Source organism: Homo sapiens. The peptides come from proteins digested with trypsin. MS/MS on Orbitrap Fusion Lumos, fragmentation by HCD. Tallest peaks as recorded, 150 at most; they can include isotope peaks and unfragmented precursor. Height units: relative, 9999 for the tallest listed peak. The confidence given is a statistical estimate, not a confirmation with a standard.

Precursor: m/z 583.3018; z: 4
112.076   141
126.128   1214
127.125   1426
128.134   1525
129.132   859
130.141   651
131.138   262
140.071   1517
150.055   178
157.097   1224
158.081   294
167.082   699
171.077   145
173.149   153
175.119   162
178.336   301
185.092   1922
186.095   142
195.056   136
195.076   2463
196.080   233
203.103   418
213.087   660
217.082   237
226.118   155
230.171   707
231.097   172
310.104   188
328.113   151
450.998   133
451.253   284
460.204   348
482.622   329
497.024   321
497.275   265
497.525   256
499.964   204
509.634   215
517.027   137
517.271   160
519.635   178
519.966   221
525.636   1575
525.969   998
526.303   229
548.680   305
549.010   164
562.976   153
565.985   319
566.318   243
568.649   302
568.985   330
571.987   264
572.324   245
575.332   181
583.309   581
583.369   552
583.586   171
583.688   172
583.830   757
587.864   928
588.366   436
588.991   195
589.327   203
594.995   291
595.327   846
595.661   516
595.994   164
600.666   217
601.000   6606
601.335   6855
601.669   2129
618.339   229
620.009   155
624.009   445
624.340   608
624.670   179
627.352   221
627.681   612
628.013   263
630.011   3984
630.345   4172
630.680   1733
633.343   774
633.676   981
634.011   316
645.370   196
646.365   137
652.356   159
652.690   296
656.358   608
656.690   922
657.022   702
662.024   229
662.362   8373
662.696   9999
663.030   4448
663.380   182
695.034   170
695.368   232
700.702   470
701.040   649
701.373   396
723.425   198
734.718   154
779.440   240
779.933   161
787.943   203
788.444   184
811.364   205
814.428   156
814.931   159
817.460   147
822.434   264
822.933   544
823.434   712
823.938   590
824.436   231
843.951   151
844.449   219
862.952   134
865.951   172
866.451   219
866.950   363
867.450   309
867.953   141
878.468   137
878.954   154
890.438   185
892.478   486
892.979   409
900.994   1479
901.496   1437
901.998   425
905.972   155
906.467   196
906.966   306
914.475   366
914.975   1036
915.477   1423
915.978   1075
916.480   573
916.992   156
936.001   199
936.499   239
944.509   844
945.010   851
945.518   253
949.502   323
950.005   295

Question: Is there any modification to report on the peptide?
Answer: Yes, the peptide is modified: a TMT 6/10/11-plex tag on K11 and a TMT 6/10/11-plex tag on K12.

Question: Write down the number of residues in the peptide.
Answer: 16 residues in total.

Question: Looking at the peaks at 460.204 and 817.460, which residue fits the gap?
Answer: Taking the difference yields 357.256, in agreement with lysine (K) with a TMT 6/10/11-plex tag, residue mass 357.258.

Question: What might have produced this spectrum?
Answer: ETDPSPEERDK[+229.1629]K[+229.1629]PQES
ID confidence: confident
Other candidates: -

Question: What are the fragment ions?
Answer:
126.128,tag reporter
127.125,tag reporter
128.134,tag reporter
129.132,tag reporter
130.141,tag reporter
131.138,tag reporter
157.097,int PS-CO
167.082,int PS-H2O
185.092,int PS
186.095,int PS iso1
203.103,a2+
213.087,b2-H2O+
217.082,y2-H2O+
226.118,int PQ
230.171,tag ion
231.097,b2+
328.113,b3-H2O+
460.204,y4+
482.622,y8+++
497.024,y13++++
497.275,y13++++ iso1
497.525,y13++++ iso2
525.636,y9+++
525.969,y9+++ iso1
526.303,y9+++ iso2
568.649,y10+++
568.985,y10+++ iso1
587.864,y6++
588.366,y6++ iso1
601.000,y11+++
601.335,y11+++ iso1
601.669,y11+++ iso2
624.340,b12+++
624.670,b12+++ iso1
630.011,y12+++
630.345,y12+++ iso1
630.680,y12+++ iso2
645.370,y7++
656.690,b13+++
657.022,b13+++ iso1
662.362,y13+++
662.696,y13+++ iso1
663.030,y13+++ iso2
700.702,y14+++
701.040,y14+++ iso1
701.373,y14+++ iso2
723.425,y8++
779.440,y9-NH3++
787.943,y9++
788.444,y9++ iso1
817.460,y5+
843.951,y10-NH3++
844.449,y10-NH3++ iso1
892.478,y11-NH3++
892.979,y11-NH3++ iso1
900.994,y11++
901.496,y11++ iso1
901.998,y11++ iso2
936.001,b12++
936.499,b12++ iso1
944.509,y12++
945.010,y12++ iso1
945.518,y12++ iso2